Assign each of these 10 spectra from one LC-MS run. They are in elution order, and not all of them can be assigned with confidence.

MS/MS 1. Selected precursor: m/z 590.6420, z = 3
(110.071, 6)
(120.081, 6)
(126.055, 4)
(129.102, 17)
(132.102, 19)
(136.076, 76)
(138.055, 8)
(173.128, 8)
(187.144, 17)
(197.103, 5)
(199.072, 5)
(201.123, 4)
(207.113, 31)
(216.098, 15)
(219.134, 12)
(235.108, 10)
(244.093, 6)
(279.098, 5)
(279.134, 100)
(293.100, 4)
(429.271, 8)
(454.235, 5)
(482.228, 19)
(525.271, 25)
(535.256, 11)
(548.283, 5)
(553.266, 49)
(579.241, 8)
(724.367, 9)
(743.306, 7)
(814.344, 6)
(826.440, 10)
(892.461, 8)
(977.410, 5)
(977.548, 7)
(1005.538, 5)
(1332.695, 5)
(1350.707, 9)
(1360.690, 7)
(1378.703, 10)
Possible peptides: unknown

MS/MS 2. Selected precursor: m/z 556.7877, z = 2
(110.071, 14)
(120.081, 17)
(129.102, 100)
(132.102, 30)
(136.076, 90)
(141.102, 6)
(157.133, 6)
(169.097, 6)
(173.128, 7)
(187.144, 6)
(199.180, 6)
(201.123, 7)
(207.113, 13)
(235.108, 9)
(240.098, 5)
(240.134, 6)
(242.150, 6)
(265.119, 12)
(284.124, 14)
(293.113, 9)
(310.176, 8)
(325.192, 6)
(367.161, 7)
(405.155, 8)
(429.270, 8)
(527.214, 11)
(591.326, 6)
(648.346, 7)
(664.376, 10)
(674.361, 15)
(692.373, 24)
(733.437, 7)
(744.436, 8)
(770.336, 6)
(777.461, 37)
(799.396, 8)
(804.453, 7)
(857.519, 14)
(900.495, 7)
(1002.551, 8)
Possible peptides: not identified

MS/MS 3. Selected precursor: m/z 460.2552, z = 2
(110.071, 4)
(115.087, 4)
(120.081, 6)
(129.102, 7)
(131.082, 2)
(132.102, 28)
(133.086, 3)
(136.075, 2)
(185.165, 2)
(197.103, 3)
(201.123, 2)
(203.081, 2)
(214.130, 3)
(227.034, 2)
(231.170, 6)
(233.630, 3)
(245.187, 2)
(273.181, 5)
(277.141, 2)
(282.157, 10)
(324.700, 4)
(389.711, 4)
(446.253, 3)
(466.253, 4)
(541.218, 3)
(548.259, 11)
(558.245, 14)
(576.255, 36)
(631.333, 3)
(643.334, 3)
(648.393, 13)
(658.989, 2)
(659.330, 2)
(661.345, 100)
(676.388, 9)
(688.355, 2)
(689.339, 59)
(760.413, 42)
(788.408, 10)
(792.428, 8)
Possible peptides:
- GRMGSSLVI [probable, 85%]
Calculated mass: 918.4957 Da
Share of listed intensity explained: 73%
Ion assignments: 132.10 is y1 | 231.17 is y2 | 214.13 is b2 | 576.26 is b6 | 689.34 is b7 | 788.41 is b8 | 197.10 is b2-NH3 | 558.25 is b6-H2O | 548.26 is a6 | 661.35 is a7 | 760.41 is a8

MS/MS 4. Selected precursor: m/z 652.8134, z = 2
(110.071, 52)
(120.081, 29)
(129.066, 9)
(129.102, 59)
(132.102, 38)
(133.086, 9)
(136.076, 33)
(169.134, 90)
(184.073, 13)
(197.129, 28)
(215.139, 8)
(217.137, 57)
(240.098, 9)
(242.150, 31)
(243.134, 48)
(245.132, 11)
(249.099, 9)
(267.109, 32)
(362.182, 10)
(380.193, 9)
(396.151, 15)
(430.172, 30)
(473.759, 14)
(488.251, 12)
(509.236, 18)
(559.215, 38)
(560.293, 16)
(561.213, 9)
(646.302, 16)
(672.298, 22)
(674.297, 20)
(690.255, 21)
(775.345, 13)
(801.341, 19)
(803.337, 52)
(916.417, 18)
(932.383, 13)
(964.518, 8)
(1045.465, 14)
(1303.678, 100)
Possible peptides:
- LMYEHELEQL [probable, 95%]
Calculated mass: 1303.6118 Da
Share of listed intensity explained: 50%
Ion assignments: 132.10 is y1 | 245.13 is b2 | 674.30 is b5 | 803.34 is b6 | 916.42 is b7 | 1045.47 is b8 | 242.15 is y2-H2O | 243.13 is y2-NH3 | 217.14 is a2 | 646.30 is a5 | 775.35 is a6 | 362.18 is internal HEL-H2O | 380.19 is internal HEL | 396.15 is internal EHE | 430.17 is internal YEH | 509.24 is internal EHEL | 559.22 is internal YEHE | 561.21 is internal MYEH | 110.07 is imm H | 136.08 is imm Y

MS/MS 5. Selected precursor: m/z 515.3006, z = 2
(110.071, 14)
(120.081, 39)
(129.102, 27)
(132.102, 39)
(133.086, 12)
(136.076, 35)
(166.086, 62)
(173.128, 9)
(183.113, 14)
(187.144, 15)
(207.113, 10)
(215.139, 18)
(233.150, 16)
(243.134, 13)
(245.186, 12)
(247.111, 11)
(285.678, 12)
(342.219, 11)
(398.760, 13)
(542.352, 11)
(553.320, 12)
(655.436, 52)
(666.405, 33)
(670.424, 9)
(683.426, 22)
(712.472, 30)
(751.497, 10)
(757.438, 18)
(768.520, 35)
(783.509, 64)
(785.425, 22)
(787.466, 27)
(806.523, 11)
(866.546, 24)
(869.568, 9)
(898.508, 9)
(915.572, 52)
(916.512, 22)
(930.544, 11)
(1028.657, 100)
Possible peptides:
- IESDRLALL [uncertain, 60%]
Ion assignments: 132.10 is y1 | 245.19 is y2 | 787.47 is y7 | 916.51 is y8 | 243.13 is b2 | 785.43 is b7 | 898.51 is b8 | 215.14 is a2

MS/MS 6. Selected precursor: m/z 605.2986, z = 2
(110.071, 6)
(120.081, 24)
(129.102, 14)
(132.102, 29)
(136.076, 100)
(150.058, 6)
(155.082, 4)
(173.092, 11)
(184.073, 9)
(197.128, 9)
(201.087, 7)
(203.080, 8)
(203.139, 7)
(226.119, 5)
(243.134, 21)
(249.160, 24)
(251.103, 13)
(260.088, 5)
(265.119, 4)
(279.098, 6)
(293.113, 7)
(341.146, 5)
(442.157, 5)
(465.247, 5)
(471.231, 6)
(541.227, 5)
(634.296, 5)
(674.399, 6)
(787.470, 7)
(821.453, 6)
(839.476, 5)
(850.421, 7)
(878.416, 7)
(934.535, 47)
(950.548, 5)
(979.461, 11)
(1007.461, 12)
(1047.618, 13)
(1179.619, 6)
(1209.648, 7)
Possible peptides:
- GEQRYPFEAL [probable, 90%]
Calculated mass: 1208.5826 Da
Share of listed intensity explained: 43%
Ion assignments: 132.10 is y1 | 203.14 is y2 | 471.23 is b4 | 634.30 is b5 | 878.42 is b7 | 1007.46 is b8 | 850.42 is a7 | 979.46 is a8 | 120.08 is imm F | 136.08 is imm Y
Looks chimeric with: YLFERIKEL (2+, m/z 605.85): 787.47 is y6 | 934.54 is y7 | 950.55 is b7 | 1047.62 is y8

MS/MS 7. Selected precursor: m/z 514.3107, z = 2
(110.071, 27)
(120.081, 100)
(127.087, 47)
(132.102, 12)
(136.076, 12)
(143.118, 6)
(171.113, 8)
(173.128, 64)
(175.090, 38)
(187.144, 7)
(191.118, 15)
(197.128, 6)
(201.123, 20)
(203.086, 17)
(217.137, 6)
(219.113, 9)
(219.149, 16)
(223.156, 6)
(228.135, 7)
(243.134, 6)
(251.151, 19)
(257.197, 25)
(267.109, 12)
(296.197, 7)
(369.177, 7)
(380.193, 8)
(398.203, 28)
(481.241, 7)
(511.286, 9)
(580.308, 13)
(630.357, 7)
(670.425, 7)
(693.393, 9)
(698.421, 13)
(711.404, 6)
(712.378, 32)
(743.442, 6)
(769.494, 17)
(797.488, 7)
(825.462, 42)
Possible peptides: no confident match

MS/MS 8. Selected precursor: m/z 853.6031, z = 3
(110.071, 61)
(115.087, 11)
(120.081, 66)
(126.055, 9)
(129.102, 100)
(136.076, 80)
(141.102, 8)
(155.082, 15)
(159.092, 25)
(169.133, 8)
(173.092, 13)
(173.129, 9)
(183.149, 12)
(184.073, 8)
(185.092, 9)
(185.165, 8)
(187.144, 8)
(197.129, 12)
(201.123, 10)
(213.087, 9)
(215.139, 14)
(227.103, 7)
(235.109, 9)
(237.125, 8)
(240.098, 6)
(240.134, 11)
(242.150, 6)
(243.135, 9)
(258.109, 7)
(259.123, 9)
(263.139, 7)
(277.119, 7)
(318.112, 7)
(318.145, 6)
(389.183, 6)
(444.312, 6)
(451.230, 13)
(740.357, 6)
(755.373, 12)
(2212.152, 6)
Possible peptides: not identified

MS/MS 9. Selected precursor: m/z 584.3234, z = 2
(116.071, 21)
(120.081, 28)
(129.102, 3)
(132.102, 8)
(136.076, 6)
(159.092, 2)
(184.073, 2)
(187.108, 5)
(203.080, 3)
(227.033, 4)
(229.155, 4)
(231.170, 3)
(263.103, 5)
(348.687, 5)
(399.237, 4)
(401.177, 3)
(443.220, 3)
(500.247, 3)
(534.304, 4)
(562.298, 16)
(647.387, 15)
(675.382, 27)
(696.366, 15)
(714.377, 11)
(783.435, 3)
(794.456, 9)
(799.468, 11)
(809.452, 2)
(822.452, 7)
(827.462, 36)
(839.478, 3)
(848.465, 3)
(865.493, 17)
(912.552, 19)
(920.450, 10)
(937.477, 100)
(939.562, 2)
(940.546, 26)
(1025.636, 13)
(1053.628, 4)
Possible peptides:
- RELYLFDVL [secure, 98%]
Calculated mass: 1166.6336 Da
Share of listed intensity explained: 52%
Ion assignments: 132.10 is y1 | 231.17 is y2 | 399.24 is b3 | 562.30 is b4 | 675.38 is b5 | 822.45 is b6 | 937.48 is b7 | 920.45 is b7-NH3 | 534.30 is a4 | 647.39 is a5 | 794.46 is a6 | 263.10 is internal FD | 120.08 is imm F | 136.08 is imm Y

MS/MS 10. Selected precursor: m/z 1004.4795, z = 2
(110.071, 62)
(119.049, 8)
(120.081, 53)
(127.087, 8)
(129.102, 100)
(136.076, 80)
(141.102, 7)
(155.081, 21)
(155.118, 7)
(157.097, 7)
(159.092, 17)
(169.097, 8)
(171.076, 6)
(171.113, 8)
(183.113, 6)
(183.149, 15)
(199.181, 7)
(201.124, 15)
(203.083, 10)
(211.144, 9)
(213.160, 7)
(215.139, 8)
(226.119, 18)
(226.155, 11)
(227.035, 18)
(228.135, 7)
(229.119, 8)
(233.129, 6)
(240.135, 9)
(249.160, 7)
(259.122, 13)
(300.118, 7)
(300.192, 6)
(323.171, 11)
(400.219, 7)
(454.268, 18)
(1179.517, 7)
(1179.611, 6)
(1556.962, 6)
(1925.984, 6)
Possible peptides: no peptide assigned

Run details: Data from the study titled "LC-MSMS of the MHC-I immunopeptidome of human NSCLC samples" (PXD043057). Sample source (organism): Homo sapiens. Protease: none. Spectrometer: orbitrap.